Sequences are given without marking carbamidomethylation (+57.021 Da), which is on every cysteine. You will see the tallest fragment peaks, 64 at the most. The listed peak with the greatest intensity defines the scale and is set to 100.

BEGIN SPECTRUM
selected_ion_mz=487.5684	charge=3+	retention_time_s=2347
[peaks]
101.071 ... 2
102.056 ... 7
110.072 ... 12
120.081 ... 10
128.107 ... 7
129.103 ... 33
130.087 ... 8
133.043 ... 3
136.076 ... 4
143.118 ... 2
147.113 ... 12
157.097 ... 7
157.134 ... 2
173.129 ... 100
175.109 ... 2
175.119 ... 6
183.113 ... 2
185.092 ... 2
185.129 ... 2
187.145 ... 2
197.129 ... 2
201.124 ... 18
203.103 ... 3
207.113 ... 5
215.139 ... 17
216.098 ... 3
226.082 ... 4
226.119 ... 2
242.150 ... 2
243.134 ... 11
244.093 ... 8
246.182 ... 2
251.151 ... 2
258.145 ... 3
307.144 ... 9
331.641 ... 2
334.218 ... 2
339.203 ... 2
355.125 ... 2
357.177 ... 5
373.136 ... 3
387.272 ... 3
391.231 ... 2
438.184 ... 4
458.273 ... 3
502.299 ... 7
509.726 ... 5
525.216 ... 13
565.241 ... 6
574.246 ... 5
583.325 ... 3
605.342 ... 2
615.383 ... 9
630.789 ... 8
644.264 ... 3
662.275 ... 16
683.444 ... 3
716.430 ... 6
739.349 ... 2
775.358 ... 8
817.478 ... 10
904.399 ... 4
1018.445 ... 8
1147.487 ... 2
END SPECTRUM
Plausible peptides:
#1 SILENEIHSMCK [99%]
Chemical formula: C60H101N17O21S2; Theoretical neutral mass: 1459.6799 Da; Error: +2.3 ppm; Intensity explained: 74%; Source protein: Tropomyosin-1-like (LOC116307355, A0A6P8J928); Location: 149-160; Termini: one end was not made by the enzyme; Residues whose order the peaks leave open: S1-I2
What each peak is: 147.113 [y1] | 307.144 [y2] | 438.184 [y3] | 525.216 [y4] | 662.275 [y5] | 331.641 [y5²⁺] | 775.358 [y6] | 904.399 [y7] | 1018.445 [y8] | 509.726 [y8²⁺] | 1147.487 [y9] | 574.246 [y9²⁺] | 630.789 [y10²⁺] | 201.124 [b2] | 129.103 [y1-H2O] | 130.087 [y1-NH3] | 644.264 [y5-H2O] | 565.241 [y9-H2O²⁺] | 183.113 [b2-H2O] | 173.129 [a2] | 215.139 [internal LE-CO] | 216.098 [internal EN-CO] | 226.082 [internal EN-H2O] | 243.134 [internal LE] | 244.093 [internal EN] | 251.151 [internal IH] | 355.125 [internal ENE-H2O] | 357.177 [internal LEN] | 373.136 [internal ENE] | 102.056 [imm. E] | 110.072 [imm. H] | 133.043 [imm. C(cam)]

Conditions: Sampled organism(s): Actinia fragacea. The sample was digested using trypsin. The instrument was Q Exactive HF, and the fragmentation method was HCD.